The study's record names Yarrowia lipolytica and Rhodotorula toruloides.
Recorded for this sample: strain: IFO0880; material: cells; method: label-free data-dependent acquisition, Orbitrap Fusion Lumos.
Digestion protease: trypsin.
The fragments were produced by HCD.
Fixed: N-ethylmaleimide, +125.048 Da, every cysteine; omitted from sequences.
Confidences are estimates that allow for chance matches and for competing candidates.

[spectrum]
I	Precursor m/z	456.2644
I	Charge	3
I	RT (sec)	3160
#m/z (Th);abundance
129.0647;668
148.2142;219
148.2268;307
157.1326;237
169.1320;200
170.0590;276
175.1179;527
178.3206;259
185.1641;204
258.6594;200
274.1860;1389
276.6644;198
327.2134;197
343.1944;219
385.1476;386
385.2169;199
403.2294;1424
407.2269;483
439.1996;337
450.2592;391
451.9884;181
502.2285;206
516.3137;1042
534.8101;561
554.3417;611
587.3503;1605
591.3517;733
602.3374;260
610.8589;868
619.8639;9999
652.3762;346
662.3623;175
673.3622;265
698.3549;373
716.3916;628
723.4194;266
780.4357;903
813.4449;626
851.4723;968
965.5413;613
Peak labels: y1 175.1179, y2 274.1860, y3 403.2294, y4 516.3137, y4++ 258.6594, y5 587.3503, y6 716.3916, y7 813.4449, y7++ 407.2269, y9++ 534.8101, y10++ 591.3517, y11++ 619.8639, b2 129.0647, b6 554.3417, b8 780.4357, b9 851.4723, y3-H2O 385.2169, y11-H2O++ 610.8589, p-H2O+++ 450.2592, internal GLR 327.2134
Assignment: GAGLRVPEAIEVR [confident]
Modified residues: none
Chemical formula: C59H103N19O18
Theoretical neutral mass: 1365.7728 Da
Bond coverage: 10 of 12
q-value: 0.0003
Residues the ladder does not order: G1-A2, R5-V6